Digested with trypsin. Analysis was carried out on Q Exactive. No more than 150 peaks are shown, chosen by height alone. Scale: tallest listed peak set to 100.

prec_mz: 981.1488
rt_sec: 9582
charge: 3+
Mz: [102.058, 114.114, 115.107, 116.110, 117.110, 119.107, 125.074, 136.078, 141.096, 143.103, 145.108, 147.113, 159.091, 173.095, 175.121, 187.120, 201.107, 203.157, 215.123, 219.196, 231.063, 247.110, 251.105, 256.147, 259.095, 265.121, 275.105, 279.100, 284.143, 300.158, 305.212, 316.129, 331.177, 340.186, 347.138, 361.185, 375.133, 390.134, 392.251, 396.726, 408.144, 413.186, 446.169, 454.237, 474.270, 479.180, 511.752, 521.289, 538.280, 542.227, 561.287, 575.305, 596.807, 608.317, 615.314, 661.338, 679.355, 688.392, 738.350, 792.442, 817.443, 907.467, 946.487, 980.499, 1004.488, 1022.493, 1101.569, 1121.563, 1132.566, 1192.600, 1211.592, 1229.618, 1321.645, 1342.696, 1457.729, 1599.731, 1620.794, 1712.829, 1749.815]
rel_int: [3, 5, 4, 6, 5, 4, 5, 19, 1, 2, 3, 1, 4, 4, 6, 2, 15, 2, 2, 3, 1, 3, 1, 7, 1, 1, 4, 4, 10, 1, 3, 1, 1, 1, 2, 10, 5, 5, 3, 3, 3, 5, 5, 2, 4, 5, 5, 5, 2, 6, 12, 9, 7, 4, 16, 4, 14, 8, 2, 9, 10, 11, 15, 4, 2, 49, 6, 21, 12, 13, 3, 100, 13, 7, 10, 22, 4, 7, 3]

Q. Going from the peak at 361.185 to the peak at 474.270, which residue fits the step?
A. The interval measures 113.085 and matches leucine or isoleucine (L/I), residue mass 113.084.

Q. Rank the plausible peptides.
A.
1. [+304.2054]-SESALDDVAEYDIPWEEITLGER, 99%

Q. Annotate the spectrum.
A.
  1229.62 y10+
  1022.49 b7+
  1599.73 b12+
  1121.56 b8+
  136.08 immonium Y
  615.31 y10++
  946.49 y8+
  679.36 b4+
  1192.60 b9+
  1321.65 b10+
  1132.57 y9+
  907.47 b6+
  1457.73 y12+
  817.44 y7+
  361.19 y3+
  792.44 b5+
  688.39 y6+
  1712.83 b13+
  1342.70 y11+
  175.12 y1+
  116.11 tag reporter
  542.23 PWEE internal
  114.11 tag reporter
  413.19 PWE internal
  117.11 tag reporter
  479.18 AEYD internal
  521.29 b2+
  119.11 tag reporter
  279.10 YD internal
  1620.79 y13+
  608.32 b3+
  115.11 tag reporter
  661.34 b4-H2O+
  474.27 y4+
  159.09 immonium W
  1211.59 y10-H2O+
  392.25 b1+
  1749.82 y14+
  408.14 EYD internal
  305.21 tag ion
  1004.49 b7-H2O+
  316.13 WE internal
  300.16 ALD internal
  231.06 DD internal
  251.11 YD-CO internal
  259.10 EE internal

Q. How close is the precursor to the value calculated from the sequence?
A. theoretical_mz=981.1467; error=+2.1 ppm.

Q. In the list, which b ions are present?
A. b1, b2, b3, b4, b5, b6, b7, b8, b9, b10, b12 and b13.

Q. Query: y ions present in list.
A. y1, y3, y4, y6, y7, y8, y9, y10, y11, y12, y13 and y14.

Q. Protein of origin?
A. non-specific serine/threonine protein kinase (Lalb_Chr05g0221791, A0A6A4QIU6, Lupinus albus), residues 679 to 701 (other genes whose proteins hold it: 1).